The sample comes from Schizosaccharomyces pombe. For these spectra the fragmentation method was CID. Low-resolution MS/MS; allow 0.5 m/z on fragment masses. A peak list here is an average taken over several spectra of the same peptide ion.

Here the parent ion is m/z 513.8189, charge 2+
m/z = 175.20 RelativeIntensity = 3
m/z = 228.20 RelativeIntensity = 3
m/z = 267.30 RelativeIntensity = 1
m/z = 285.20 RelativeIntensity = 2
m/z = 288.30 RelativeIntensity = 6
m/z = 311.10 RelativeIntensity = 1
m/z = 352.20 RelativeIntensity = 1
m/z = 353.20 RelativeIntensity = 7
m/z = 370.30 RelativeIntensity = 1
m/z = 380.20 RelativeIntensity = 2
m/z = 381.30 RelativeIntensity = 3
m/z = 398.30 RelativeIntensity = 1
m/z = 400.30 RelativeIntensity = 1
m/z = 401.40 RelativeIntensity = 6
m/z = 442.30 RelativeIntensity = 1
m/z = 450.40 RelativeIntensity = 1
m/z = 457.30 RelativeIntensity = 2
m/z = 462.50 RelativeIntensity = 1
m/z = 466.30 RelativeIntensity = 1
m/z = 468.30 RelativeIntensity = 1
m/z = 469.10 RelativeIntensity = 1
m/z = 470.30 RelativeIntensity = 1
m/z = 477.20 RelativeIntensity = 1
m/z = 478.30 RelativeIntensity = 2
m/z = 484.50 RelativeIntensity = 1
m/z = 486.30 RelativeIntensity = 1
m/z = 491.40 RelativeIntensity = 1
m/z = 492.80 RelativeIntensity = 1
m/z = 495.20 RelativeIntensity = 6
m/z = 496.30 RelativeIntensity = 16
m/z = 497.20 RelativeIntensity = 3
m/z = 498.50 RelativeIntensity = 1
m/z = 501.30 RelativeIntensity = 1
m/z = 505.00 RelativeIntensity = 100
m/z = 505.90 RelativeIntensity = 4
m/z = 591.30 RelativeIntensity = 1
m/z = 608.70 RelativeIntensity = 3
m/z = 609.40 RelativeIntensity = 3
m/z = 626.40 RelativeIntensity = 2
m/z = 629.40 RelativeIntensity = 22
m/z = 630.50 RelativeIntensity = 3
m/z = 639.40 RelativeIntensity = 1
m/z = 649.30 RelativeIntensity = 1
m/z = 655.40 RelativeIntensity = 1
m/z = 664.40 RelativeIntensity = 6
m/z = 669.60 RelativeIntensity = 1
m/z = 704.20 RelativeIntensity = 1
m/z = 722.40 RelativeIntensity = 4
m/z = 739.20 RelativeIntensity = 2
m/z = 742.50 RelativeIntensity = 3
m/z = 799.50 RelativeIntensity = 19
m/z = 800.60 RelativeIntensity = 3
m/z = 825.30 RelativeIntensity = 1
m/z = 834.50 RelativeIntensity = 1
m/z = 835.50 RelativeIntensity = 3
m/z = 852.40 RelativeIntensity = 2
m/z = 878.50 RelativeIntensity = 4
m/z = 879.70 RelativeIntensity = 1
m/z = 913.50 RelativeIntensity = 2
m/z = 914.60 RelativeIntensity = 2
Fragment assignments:
ion	m/z
y1	175.20
y2	288.30
y3	401.40
y5	629.40
y6	742.50
y7	799.50
b2	228.20
b4-NH3	381.30
b5-H2O	495.20
b5-NH3	496.30
b6-NH3	609.40
b7-NH3	722.40
b8-NH3	835.50
parent-H2O^2	505.00
b5-NH3 13C	497.20
y5 13C	630.50
y7 13C	800.60
Interpretation: LNGLDLLIR (tentative, 50%) / LNGIDLLLR (tentative, 50%)
I/L variants: identical fragment masses.